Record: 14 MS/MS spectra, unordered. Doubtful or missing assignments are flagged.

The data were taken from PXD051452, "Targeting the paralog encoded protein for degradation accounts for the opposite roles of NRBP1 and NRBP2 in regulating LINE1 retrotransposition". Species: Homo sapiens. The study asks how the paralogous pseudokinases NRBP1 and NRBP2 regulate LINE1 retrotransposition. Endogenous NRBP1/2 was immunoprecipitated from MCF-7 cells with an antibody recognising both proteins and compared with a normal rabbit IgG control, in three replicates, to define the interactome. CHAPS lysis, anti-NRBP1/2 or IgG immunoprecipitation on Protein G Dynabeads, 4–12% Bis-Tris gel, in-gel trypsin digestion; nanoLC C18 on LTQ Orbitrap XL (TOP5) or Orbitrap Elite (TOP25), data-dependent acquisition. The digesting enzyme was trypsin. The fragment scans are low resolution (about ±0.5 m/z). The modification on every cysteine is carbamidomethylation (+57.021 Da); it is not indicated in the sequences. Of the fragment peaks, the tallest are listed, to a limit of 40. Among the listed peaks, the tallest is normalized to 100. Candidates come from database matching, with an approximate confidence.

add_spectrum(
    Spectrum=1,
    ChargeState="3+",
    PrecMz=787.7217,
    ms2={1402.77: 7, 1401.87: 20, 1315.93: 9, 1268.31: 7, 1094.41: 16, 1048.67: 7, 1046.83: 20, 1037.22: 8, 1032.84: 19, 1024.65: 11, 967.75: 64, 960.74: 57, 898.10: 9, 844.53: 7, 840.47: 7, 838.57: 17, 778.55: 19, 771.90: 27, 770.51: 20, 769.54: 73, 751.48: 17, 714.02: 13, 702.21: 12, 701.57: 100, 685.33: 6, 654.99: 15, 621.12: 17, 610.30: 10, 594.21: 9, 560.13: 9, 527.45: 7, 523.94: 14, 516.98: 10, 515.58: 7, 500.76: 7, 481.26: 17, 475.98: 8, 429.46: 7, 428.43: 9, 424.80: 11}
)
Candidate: RVGDPPQPLPEEPM(ox)E(me)VQGAER (prob. 15%) or RVGDPPQPLPEE(me)PM(ox)EVQGAER (prob. 10%) or RVGDPPQPLPE(me)EPM(ox)EVQGAER (prob. 5%) or something else (prob. 70%)
Same sequence; the site is what is uncertain.
Assigned peaks for the leading candidate: 1046.83 (y9) | 523.94 (y9^2) | 1401.87 (y12) | 701.57 (y12^2) | 967.75 (y17^2) | 428.43 (b4) | 960.74 (b9) | 481.26 (b9^2) | 594.21 (b11^2) | 1315.93 (b12) | 1094.41 (b20^2 or y20-H2O^2) | 1402.77 (y12 13C)

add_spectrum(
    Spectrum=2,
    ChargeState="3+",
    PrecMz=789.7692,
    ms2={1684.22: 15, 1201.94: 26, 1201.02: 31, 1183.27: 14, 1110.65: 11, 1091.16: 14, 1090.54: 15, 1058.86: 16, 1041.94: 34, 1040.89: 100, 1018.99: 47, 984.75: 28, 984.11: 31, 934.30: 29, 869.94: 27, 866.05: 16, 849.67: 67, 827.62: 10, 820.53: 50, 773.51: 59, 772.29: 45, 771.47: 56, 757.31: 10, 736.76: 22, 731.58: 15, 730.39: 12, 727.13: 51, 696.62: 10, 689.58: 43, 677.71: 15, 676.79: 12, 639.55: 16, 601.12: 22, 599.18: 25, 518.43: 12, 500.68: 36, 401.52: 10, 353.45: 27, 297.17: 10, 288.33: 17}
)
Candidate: (+26)-SNVKPNSGELDPLYVVEVLLR (prob. 40%) or something else (prob. 60%)
Assigned peaks: 288.33 (y2) | 401.52 (y3) | 500.68 (y4) | 827.62 (y7) | 1201.02 (y10) | 601.12 (y10^2) | 689.58 (b13^2) | 820.53 (b15^2) | 869.94 (b16^2) | 984.11 (b18^2) | 1040.89 (b19^2) | 1684.22 (y15-H2O) | 1201.94 (y10 13C)

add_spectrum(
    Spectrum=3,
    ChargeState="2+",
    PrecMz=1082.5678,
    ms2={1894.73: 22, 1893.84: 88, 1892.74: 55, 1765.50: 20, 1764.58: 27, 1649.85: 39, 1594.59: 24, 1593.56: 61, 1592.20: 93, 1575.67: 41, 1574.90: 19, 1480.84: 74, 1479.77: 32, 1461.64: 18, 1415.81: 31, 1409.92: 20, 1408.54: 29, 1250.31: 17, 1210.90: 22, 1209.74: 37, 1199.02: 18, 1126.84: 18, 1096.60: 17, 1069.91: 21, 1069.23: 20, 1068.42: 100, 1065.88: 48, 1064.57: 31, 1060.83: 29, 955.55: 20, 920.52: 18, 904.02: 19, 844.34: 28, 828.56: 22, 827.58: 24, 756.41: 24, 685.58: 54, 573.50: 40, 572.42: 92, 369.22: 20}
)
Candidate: E(me)TYEVLLSFIQAALGDQPR (prob. 45%) or ETYE(me)VLLSFIQAALGDQPR (prob. 45%) or something else (prob. 10%)
Same sequence; the site is what is uncertain.
From protein: U5 small nuclear ribonucleoprotein 200 kDa helicase (SNRNP200, O75643)
Location: 111-129
Organism: Homo sapiens
Assigned peaks for the leading candidate: 572.42 (y5) | 685.58 (y6) | 756.41 (y7) | 827.58 (y8) | 955.55 (y9) | 1068.42 (y10) | 1415.81 (y13) | 1096.60 (b9) | 1209.74 (b10) | 1408.54 (b12) | 1479.77 (b13) | 1649.85 (b15) | 1892.74 (b17) | 844.34 (b7-H2O) | 1461.64 (b13-H2O) | 1574.90 (b14-H2O) | 573.50 (y5 13C) | 1069.23 (y10 13C) | 1210.90 (b10 13C)

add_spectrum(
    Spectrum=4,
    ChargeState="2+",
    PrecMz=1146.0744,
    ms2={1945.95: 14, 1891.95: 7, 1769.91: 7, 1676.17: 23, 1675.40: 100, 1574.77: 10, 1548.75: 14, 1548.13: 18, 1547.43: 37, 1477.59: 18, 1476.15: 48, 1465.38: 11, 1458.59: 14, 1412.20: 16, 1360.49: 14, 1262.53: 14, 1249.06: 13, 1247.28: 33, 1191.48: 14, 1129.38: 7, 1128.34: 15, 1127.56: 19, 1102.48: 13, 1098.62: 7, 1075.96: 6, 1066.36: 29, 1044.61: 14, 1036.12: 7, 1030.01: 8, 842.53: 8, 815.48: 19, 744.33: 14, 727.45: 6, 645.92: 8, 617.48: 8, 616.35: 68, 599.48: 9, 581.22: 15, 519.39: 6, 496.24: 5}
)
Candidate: (ac)-MLIAM(ox)VDVIFADVAQPDQTR (prob. 65%) or (ac)-M(ox)LIAMVDVIFADVAQPDQTR (prob. 20%) or something else (prob. 15%)
Same sequence; the site is what is uncertain.
From protein: rRNA 2'-O-methyltransferase fibrillarin (FBL, P22087)
Location: 225-244
Organism: Homo sapiens
Assigned peaks for the leading candidate: 519.39 (y4) | 616.35 (y5) | 744.33 (y6) | 815.48 (y7) | 1247.28 (y11) | 1360.49 (y12) | 1574.77 (y14) | 1891.95 (y17) | 1044.61 (b9) | 1191.48 (b10) | 1262.53 (b11) | 1547.43 (b14) | 727.45 (y6-NH3) | 1458.59 (b13-H2O) | 617.48 (y5 13C)

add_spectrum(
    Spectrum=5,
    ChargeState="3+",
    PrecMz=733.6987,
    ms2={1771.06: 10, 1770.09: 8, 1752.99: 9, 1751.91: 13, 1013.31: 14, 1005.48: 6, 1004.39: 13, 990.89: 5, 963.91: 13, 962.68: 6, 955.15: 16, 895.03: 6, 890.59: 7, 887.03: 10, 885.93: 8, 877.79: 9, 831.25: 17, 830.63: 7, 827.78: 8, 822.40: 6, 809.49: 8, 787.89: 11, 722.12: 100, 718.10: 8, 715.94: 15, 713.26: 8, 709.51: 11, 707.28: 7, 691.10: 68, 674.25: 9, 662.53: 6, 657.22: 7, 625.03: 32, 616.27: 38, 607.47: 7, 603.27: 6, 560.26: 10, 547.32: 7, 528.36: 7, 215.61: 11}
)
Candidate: ETM(diox)QSLNDRLASYLDRVR (prob. 35%) or something else (prob. 65%)
Assigned peaks: 215.61 (y3^2) | 625.03 (y10^2) | 560.26 (y14^3) | 657.22 (y16^3) | 691.10 (y17^3) | 722.12 (b6) | 827.78 (b14^2) | 963.91 (b16^2) | 1013.31 (b17^2) | 528.36 (y4-NH3) | 890.59 (y7-H2O) | 962.68 (y8-NH3) | 830.63 (y14-H2O^2) | 831.25 (y14-NH3^2) | 1751.91 (b15-H2O) | 616.27 (y10-H2O^2 or y10-NH3^2) | 1004.39 (b17-H2O^2 or b17-NH3^2) | 1752.99 (b15-H2O 13C)

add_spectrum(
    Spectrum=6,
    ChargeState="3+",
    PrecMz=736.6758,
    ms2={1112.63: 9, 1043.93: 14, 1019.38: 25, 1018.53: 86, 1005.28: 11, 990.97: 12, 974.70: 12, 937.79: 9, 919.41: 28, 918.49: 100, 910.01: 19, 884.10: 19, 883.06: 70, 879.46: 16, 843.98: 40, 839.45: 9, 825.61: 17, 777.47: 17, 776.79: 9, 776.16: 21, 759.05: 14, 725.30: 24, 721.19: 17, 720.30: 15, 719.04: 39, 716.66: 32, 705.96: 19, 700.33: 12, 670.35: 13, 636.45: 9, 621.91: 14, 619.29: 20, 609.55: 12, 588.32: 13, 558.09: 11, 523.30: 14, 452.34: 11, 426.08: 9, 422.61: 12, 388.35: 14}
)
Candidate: ATGE(me)ADVEFVTHEDAVAAM(ox)SK (prob. 85%) or something else (prob. 15%)
PTMs: methylation on E4 and oxidation on M19
From protein: Heterogeneous nuclear ribonucleoprotein H3 (HNRNPH3, P31942)
Location: 233-253
Organism: Homo sapiens
Assigned peaks: 452.34 (y4) | 523.30 (y5) | 588.32 (y11^2) | 776.16 (y14^2) | 825.61 (y15^2) | 883.06 (y16^2) | 918.49 (y17^2) | 1018.53 (y19^2) | 636.45 (b12^2)

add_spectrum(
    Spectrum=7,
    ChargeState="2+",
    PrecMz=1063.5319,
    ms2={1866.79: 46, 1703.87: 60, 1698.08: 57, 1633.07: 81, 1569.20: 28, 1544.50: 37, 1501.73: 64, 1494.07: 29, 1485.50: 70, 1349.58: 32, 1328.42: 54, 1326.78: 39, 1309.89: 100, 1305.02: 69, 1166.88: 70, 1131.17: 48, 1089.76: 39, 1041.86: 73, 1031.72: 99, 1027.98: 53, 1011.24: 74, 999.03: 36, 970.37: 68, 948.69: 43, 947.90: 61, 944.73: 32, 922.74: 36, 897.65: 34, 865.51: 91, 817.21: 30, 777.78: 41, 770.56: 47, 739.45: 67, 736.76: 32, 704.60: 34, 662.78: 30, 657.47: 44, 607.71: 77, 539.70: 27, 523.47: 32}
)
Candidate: ADLEM(ox)QIE(me)SLTEELAYLK (prob. 90%)
PTMs: oxidation on M5 and methylation on E8
From protein: Keratin, type I cytoskeletal 10 (KRT10, P13645)
Location: 267-284
Organism: Homo sapiens
Assigned peaks: 607.71 (y5) | 736.76 (y6) | 865.51 (y7) | 1166.88 (y10) | 1309.89 (y11) | 1698.08 (y14) | 704.60 (b6) | 1633.07 (b14) | 1703.87 (b15)

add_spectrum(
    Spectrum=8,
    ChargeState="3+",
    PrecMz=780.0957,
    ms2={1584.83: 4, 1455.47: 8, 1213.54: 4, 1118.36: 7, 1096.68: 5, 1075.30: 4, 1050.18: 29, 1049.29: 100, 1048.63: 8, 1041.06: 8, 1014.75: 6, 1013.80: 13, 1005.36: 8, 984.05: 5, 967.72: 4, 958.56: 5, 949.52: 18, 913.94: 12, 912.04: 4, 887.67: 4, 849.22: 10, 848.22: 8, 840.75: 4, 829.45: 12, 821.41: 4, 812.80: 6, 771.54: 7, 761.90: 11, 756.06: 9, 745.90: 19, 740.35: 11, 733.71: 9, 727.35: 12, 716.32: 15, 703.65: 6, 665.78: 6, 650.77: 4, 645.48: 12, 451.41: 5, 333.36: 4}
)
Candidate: LKAEAELLQQQKELAQE(me)QAR (prob. 35%) or something else (prob. 65%)
Assigned peaks: 645.48 (y5) | 716.32 (y6) | 829.45 (y7) | 958.56 (y8) | 849.22 (y14^2) | 913.94 (y15^2) | 1013.80 (y17^2) | 1049.29 (y18^2)

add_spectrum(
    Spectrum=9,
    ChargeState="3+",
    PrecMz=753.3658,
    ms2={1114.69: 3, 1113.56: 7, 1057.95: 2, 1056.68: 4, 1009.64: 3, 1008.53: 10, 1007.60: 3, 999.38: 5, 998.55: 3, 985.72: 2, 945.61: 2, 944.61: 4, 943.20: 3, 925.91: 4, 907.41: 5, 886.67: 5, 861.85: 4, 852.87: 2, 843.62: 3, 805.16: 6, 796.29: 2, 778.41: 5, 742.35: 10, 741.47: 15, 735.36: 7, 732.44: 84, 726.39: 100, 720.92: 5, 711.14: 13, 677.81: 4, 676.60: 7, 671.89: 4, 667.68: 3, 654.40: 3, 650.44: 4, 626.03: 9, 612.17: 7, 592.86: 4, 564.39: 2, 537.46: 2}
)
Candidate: TE(me)ELNREVAGHTEQLQM(ox)SR (prob. 65%) or TEE(me)LNREVAGHTEQLQM(ox)SR (prob. 15%) or TEELNRE(me)VAGHTEQLQM(ox)SR (prob. 5%) or something else (prob. 15%)
Same sequence; the site is what is uncertain.
From protein: Keratin, type I cytoskeletal 19 (KRT19, P08727)
Location: 275-293
Organism: Homo sapiens
Assigned peaks for the leading candidate: 650.44 (y5) | 778.41 (y6) | 907.41 (y7) | 1008.53 (y8) | 943.20 (y16^2) | 1007.60 (y17^2) | 985.72 (b8) | 1056.68 (b9) | 1113.56 (b10) | 626.03 (b11^2) | 676.60 (b12^2) | 805.16 (b14^2) | 1009.64 (y8 13C) | 1114.69 (b10 13C)

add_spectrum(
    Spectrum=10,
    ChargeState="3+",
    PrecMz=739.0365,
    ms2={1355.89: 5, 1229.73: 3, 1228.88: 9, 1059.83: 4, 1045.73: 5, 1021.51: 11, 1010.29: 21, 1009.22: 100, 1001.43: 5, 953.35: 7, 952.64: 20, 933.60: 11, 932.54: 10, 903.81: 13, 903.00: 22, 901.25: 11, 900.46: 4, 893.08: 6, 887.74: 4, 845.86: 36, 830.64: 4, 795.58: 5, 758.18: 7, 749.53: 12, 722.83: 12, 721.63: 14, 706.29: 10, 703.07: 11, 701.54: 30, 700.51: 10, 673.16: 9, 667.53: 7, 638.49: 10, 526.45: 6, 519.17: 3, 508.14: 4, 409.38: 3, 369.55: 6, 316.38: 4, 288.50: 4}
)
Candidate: VVIVDPETGKE(me)M(ox)SVYEAYR (prob. 15%) or VVIVDPE(me)TGKEM(ox)SVYEAYR (prob. 15%) or something else (prob. 70%)
Same sequence; the site is what is uncertain.
Assigned peaks for the leading candidate: 409.38 (y3) | 701.54 (y5) | 845.86 (y14^2) | 903.00 (y15^2) | 952.64 (y16^2) | 1009.22 (y17^2) | 706.29 (y18^3) | 526.45 (b5) | 758.18 (b14^2) | 830.64 (b15-H2O^2) | 673.16 (y17^3 or y11-H2O^2)

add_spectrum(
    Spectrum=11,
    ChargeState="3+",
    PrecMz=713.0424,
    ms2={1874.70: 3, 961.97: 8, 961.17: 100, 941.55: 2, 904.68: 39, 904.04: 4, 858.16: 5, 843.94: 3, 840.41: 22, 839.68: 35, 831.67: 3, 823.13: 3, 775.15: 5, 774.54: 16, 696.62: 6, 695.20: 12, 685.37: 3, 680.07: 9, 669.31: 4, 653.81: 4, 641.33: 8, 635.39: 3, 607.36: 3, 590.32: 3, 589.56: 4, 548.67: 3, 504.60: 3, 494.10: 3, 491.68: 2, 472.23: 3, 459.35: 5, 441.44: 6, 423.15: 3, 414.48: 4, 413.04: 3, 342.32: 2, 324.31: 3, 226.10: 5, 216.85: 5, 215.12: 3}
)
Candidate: TDLEMQIEGLKE(me)ELAYLK (prob. 40%) or TDLEMQIEGLKEE(me)LAYLK (prob. 40%) or TDLEMQIEGLK(me)EELAYLK (prob. 5%) or TDLEMQIE(me)GLKEELAYLK (prob. 5%)
Same sequence; the site is what is uncertain.
From protein: Keratin, type I cytoskeletal 19 (KRT19, P08727)
Location: 198-215
Organism: Homo sapiens
Assigned peaks for the leading candidate: 423.15 (y3) | 607.36 (y5) | 504.60 (y8^2) | 653.81 (y11^2) | 774.54 (y13^2) | 839.68 (y14^2) | 904.68 (y15^2) | 961.17 (y16^2) | 641.33 (y16^3) | 459.35 (b4) | 858.16 (b15^2)

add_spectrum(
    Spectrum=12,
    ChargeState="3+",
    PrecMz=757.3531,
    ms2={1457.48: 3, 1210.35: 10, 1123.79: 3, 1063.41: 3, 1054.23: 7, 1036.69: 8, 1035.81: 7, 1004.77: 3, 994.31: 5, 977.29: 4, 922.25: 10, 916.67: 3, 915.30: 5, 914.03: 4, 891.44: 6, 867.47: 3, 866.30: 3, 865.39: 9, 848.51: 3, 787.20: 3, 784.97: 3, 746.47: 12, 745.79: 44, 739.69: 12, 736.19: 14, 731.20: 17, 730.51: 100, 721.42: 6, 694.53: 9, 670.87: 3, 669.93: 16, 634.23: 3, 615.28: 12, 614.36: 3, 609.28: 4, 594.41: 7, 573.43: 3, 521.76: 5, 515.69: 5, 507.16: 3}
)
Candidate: QAVEM(ox)KNDKSEEE(me)QSSSSVK (prob. 65%) or QAVEM(ox)KNDKSEE(me)EQSSSSVK (prob. 10%) or something else (prob. 25%)
Same sequence; the site is what is uncertain.
Assigned peaks for the leading candidate: 507.16 (y5) | 594.41 (y6) | 865.39 (y8) | 994.31 (y9) | 1210.35 (y11) | 669.93 (y12^2) | 922.25 (y16^2) | 615.28 (y16^3) | 1035.81 (y18^2) | 915.30 (b8-NH3) | 694.53 (b12-H2O^2) | 866.30 (y8 13C)

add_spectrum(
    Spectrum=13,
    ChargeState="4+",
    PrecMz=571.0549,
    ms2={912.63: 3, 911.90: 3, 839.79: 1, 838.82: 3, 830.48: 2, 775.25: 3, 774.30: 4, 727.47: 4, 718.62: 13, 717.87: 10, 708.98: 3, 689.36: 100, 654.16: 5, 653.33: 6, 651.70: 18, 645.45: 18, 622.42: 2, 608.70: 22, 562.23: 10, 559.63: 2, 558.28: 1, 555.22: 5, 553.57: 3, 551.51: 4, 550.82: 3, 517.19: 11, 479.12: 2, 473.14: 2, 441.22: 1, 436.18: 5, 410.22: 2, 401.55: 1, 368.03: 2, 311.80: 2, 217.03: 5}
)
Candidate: TDLEM(ox)QIEGLKE(me)ELAYLKK (prob. 45%) or TDLEM(ox)QIEGLKEE(me)LAYLKK (prob. 35%) or TDLEM(ox)QIEGLK(me)EELAYLKK (prob. 5%) or something else (prob. 15%)
Same sequence; the site is what is uncertain.
From protein: Keratin, type I cytoskeletal 19 (KRT19, P08727)
Location: 198-216
Organism: Homo sapiens
Assigned peaks for the leading candidate: 551.51 (y4) | 653.33 (y11^2) | 436.18 (y11^3) | 717.87 (y12^2) | 838.82 (y14^2) | 911.90 (y15^2) | 608.70 (y15^3) | 651.70 (y16^3) | 689.36 (y17^3) | 727.47 (y18^3) | 217.03 (b2) | 517.19 (b9^2) | 708.98 (y12-H2O^2)

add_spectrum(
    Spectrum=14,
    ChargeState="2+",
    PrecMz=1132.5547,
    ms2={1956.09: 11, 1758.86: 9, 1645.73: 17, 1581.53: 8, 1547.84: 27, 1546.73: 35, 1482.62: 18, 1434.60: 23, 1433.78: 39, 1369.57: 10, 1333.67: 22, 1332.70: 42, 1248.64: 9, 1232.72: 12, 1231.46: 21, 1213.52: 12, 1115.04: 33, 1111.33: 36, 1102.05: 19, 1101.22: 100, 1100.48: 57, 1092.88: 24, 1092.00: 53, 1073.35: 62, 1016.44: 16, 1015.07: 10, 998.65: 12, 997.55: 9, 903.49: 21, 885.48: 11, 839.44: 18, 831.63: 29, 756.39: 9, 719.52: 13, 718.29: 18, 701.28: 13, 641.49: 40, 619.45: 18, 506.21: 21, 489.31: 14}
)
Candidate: (+26)-QFGFIVLTTSAGIM(ox)DHEEAR (prob. 85%) or something else (prob. 15%)
PTMs: an acetaldehyde adduct on the N-terminus and oxidation on M14
From protein: Small ribosomal subunit protein uS8 (RPS15A, P62244)
Location: 98-117
Organism: Homo sapiens
Assigned peaks: 641.49 (y5) | 756.39 (y6) | 903.49 (y7) | 1016.44 (y8) | 1073.35 (y9) | 1231.46 (y11) | 1332.70 (y12) | 1433.78 (y13) | 1546.73 (y14) | 1645.73 (y15) | 1758.86 (y16) | 506.21 (b4) | 619.45 (b5) | 718.29 (b6) | 831.63 (b7) | 1248.64 (b12) | 885.48 (y7-H2O) | 1213.52 (y11-H2O) | 489.31 (b4-NH3) | 701.28 (b6-NH3) | 1333.67 (y12 13C) | 1434.60 (y13 13C) | 1547.84 (y14 13C)